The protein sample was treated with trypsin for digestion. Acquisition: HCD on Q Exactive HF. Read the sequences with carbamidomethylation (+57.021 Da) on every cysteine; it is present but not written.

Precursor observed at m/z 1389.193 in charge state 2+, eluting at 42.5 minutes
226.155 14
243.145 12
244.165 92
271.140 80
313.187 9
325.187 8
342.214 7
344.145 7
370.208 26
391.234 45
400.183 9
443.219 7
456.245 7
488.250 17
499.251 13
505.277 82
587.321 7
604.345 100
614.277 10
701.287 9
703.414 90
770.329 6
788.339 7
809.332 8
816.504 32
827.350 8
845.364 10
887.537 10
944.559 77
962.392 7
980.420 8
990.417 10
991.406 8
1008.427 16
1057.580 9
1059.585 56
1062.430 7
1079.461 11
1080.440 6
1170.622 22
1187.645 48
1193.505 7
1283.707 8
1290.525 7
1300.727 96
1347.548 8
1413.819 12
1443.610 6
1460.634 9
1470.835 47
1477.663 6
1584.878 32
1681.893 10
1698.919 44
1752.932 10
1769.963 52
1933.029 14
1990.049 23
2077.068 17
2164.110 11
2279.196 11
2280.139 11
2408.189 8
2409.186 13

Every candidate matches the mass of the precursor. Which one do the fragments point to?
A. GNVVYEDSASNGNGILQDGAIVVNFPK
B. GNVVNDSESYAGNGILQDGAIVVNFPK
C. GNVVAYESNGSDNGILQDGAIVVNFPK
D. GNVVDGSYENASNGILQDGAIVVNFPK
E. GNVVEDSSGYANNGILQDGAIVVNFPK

Answer: E (GNVVEDSSGYANNGILQDGAIVVNFPK). b and y ions matched in the spectrum: 19 for A, 19 for B, 19 for C, 19 for D and 31 for E.

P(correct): 99%
Identified fragments:
244.17  y2+
391.23  y3+
505.28  y4+
604.35  y5+
703.41  y6+
816.50  y7+
887.54  y8+
944.56  y9+
1059.59  y10+
1187.65  y11+
1300.73  y12+
1413.82  y13+
1470.84  y14+
1584.88  y15+
1698.92  y16+
1769.96  y17+
1933.03  y18+
1990.05  y19+
2077.07  y20+
2164.11  y21+
2408.19  y23+
271.14  b3+
370.21  b4+
499.25  b5+
614.28  b6+
788.34  b8+
845.36  b9+
1008.43  b10+
1079.46  b11+
1193.51  b12+
1477.66  b15+
226.16  y2-H2O+
488.25  y4-NH3+
587.32  y5-NH3+
1170.62  y11-NH3+
1283.71  y12-NH3+
1681.89  y16-NH3+
1752.93  y17-NH3+
770.33  b8-H2O+
827.35  b9-H2O+
990.42  b10-H2O+
991.41  b10-NH3+
1062.43  b11-NH3+
1290.53  b13-NH3+
1347.55  b14-NH3+
1460.63  b15-NH3+
243.15  a3+
342.21  a4+
313.19  internal NVV
344.15  internal VED
2409.19  y23+ 13C